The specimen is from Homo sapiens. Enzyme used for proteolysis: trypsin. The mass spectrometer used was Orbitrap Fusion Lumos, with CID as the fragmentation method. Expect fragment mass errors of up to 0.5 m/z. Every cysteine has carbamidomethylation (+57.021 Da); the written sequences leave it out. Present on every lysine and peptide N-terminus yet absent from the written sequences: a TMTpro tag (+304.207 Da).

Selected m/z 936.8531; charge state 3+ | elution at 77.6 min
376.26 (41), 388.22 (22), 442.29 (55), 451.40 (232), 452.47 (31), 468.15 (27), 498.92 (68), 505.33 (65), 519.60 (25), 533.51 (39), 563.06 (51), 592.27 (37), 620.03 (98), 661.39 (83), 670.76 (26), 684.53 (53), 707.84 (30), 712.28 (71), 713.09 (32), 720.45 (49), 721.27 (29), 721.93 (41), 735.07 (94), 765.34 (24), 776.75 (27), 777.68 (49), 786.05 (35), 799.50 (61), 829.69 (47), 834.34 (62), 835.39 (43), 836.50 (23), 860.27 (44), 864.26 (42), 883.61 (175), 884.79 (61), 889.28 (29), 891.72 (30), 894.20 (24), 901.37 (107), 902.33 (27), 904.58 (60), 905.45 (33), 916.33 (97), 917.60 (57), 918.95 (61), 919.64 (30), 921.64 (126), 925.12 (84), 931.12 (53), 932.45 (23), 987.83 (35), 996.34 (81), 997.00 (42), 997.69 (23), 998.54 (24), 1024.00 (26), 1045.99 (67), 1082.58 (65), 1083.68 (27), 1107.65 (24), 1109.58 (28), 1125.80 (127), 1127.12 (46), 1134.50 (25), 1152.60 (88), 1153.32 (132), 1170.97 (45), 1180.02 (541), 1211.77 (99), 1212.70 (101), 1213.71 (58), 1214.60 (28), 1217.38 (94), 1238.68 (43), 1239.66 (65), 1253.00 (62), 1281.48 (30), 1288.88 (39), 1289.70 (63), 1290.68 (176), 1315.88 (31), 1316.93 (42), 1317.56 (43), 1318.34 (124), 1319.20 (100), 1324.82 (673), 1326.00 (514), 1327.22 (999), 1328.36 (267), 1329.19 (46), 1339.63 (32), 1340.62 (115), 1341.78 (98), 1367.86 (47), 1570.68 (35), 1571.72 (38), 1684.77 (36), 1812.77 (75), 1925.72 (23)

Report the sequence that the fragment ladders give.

For precursor m/z 936.8531 and charge 3+: neutral mass 2807.537 Da.

y ladder, starting at 19.018 for water plus a proton, read from the C-terminus:
y1 451.40: +432.38 = K(+304.21)
y2 883.61: +432.21 = K(+304.21)
y4 1125.80: +242.19 = a gap (could be E + L/I, or N + Q, in either order)
y6 1367.86: +242.06 = a gap (could be E + L/I, or N + Q, in either order)
Beyond the last y ion, up to the whole peptide (MH+): 1440.68 = an unresolved gap

The b series is read from the N-terminus and starts from a proton (1.007):
b1 376.26: +375.25 = A with the terminal +304.21
b2 505.33: +129.07 = E
b3 592.27: +86.94 = S
b4 720.45: +128.18 = Q
b5 834.34: +113.89 = N
b7 1082.58: +248.24 = a gap (could be F + T, or M(+15.99) + T, in either order)
b8 1211.77: +129.19 = E
b9 1340.62: +128.85 = E
b11 1570.68: +230.06 = a gap (could be D + D, or E + T, or M + V, in either order)
b13 1812.77: +242.09 = a gap (could be E + L/I, or N + Q, in either order)
Gap between the last b ion and the whole peptide (MH+, less water): 977.76 = an unresolved gap

Joining the ladders at b 1340.62 and y 1367.86: 101.07 = T
Joining the ladders at b 1570.68 and y 1367.86: 128.99 = E
Joining the ladders at b 1570.68 and y 1125.80: 113.07 = L/I
Joining the ladders at b 1812.77 and y 1125.80: 129.02 = E
Joining the ladders at b 1812.77 and y 883.61: 113.17 = L/I

Partial sequence: AESQN<248.24>EETELELKK. Each L may be isoleucine.

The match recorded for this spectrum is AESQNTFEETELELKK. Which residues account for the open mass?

248.24 Da is TF, whose residues add up to 248.116.
The peptide's calculated mass is 2807.537 Da.

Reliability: 99%
Labelled peaks: [(376.26, "b1"), (451.40, "y1"), (452.47, "y1 isotope"), (505.33, "b2"), (592.27, "b3"), (720.45, "b4"), (721.27, "b4 isotope"), (735.07, "y7++"), (786.05, "b11++"), (799.50, "y8++"), (834.34, "b5"), (864.26, "y9++"), (883.61, "y2"), (884.79, "y2 isotope"), (917.60, "b6-H2O"), (1082.58, "b7"), (1083.68, "b7 isotope"), (1125.80, "y4"), (1152.60, "y14++"), (1180.02, "b15++"), (1211.77, "b8"), (1217.38, "y15++"), (1340.62, "b9"), (1341.78, "b9 isotope"), (1367.86, "y6"), (1570.68, "b11"), (1571.72, "b11 isotope"), (1812.77, "b13")]